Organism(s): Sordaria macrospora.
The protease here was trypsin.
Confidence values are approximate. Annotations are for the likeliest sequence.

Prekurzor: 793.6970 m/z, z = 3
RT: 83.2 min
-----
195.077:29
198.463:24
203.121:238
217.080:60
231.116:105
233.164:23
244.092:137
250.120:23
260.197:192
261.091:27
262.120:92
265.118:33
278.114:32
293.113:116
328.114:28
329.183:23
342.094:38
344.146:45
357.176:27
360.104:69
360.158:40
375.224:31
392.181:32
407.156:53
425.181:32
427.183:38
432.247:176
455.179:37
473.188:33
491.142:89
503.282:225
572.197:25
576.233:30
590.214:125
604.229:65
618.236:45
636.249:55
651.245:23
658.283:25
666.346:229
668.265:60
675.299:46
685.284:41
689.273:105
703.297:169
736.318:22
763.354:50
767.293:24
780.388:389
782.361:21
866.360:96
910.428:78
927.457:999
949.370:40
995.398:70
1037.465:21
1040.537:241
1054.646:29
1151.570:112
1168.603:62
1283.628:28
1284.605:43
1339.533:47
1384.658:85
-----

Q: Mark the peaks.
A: 927.457 [y(8)] | 780.388 [y(7)] | 1040.537 [y(9)] | 203.121 [a(2)] | 666.346 [y(6)] | 503.282 [y(5)] | 260.197 [y(2)] | 432.247 [y(4)] | 703.297 [b(6)] | 244.092 [DQ internal] | 590.214 [b(5)] | 293.113 [YE internal] | 1151.570 [y(10)-NH3] | 231.116 [b(2)] | 866.360 [b(7)] | 262.120 [FN internal] | 491.142 [MEDD internal] | 910.428 [y(8)-NH3] | 995.398 [b(8)] | 360.104 [EDD internal] | 1168.603 [y(10)] | 217.080 [TD internal] | 407.156 [YAGD internal] | 1339.533 [b(11)] | 675.299 [a(6)] | 344.146 [DDI internal] | 685.284 [b(6)-H2O] | 360.158 [b(3)] | 342.094 [EDD-H2O internal] | 473.188 [EDDI internal] | 265.118 [YE-CO internal] | 278.114 [NY internal] | 392.181 [DIY internal] | 425.181 [FNY internal] | 375.224 [y(3)] | 1283.628 [y(11)] | 357.176 [DQI internal] | 261.091 [ME internal] | 572.197 [b(5)-H2O] | 250.120 [NY-CO internal]

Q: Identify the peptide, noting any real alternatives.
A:
1. VMEDDIYETDQIFNYAGDLK | 0.99

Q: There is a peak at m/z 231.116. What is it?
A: The signal at m/z 231.116 corresponds to b(2), namely the first 2 residues (VM), charge 1+.

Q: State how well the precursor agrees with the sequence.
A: Theoretical m/z = 793.6947, thus error = +2.8 ppm.

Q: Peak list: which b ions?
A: b2, b3, b5, b6, b7, b8 and b11.

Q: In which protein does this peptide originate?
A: Fungal N-terminal domain-containing protein (SMACR_06076, A0A8S8ZQR6), residues 414 to 433.